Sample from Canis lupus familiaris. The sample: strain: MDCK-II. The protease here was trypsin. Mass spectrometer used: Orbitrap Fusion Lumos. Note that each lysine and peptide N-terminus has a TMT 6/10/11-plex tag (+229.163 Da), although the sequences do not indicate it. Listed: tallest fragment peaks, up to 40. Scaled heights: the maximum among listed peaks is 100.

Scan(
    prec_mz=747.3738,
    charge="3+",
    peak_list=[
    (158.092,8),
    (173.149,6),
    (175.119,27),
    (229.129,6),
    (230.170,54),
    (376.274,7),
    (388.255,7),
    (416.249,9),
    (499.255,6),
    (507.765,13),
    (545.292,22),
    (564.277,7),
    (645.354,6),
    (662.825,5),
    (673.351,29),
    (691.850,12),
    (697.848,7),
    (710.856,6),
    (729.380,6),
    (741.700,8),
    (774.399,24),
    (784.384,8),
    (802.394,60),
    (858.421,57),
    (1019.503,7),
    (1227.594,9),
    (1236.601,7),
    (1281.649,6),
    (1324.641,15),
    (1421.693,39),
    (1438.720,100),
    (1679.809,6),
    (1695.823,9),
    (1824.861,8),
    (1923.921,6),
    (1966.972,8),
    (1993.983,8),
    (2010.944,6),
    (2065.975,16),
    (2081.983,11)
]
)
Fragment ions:
* 158.092 = y1-NH3
* 175.119 = y1
* 229.129 = y2-NH3
* 230.170 = cleaved tag
* 388.255 = a1
* 416.249 = b1
* 499.255 = y10-NH3^2+
* 507.765 = y10^2+
* 545.292 = b2
* 645.354 = a3
* 662.825 = y13-NH3^2+
* 673.351 = b3
* 691.850 = b9^2+
* 710.856 = y14-H2O^2+
* 741.700 = precursor-NH3^3+
* 774.399 = a4
* 784.384 = y15^2+
* 802.394 = b4
* 858.421 = y9
* 1227.594 = y12-NH3
* 1324.641 = y13-NH3
* 1421.693 = y14-NH3
* 1438.720 = y14
* 1695.823 = y16
* 1824.861 = y17
* 1923.921 = b15
* 2065.975 = b17
Leading candidate: WEQEPPTERPGSGWGAAR (probable)
PTMs: only the fixed ones
Formula: C96[13C]4H147N28[15N]O30
Precursor error: +1.0 ppm
Intensity explained: 86%
Backbone bonds with an ion: 8 of 17
From protein: Lipolysis stimulated lipoprotein receptor (LSR, A0A8C0M5W4)
Precursor neutral mass: 2239.100 Da